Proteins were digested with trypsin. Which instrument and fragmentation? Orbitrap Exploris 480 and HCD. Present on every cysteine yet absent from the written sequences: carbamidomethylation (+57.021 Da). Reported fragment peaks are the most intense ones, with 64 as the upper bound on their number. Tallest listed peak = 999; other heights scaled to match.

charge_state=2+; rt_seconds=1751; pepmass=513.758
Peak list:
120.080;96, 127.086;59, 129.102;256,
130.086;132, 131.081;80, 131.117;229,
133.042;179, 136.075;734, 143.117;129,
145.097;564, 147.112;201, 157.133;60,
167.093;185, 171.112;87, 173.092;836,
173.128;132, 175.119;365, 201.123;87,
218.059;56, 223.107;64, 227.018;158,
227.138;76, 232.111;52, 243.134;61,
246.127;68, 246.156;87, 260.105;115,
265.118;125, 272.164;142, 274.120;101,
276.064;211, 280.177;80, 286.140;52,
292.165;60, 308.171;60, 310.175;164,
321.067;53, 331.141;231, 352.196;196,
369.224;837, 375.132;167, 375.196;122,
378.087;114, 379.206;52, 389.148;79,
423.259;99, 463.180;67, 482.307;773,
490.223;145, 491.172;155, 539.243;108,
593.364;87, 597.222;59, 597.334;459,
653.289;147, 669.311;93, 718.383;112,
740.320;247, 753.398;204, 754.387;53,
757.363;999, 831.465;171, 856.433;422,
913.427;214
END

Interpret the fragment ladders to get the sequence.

The precursor ion at m/z 513.758 carries charge 2+, so its neutral mass is 1025.501 Da.

y ladder, starting at 19.018 for water plus a proton, read from the C-terminus:
y1 147.112: +128.094 = K
y2 310.175: +163.063 = Y
y3 423.259: +113.084 = L/I
y5 593.364: +170.105 = a gap (could be A + V, or G + L/I, in either order)
y6 753.398: +160.034 = C(+57.02)
y7 913.427: +160.029 = C(+57.02)
Intact peptide (MH+) less the final y ion: 113.08 = L/I

The b series goes from the N-terminus, and its starting value is a proton (1.007):
b2 274.120: +273.113 = a gap (could be C(+57.02) + L/I, or S + W, in either order)
b4 491.172: +217.052 = a gap (could be C(+57.02) + G, in either order)

Joining the ladders at b 491.172 and y 593.364: 57.02 = G
Joining the ladders at b 491.172 and y 423.259: 113.09 = L/I

Spectrum assigned to ICCGIIYK (calc. 1025.504 Da). Caveat: nothing in these steps tells L from I.

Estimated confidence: very strong, 99%
Peaks accounted for: y1-H2O 129.102, y1-NH3 130.086, immonium C(cam) 133.042, immonium Y 136.075, y1 147.112, a2 246.127, b2 274.120, y2-H2O 292.165, y2 310.175, y3 423.259, a4 463.180, b4 491.172, y5 593.364, y6 753.398, y7 913.427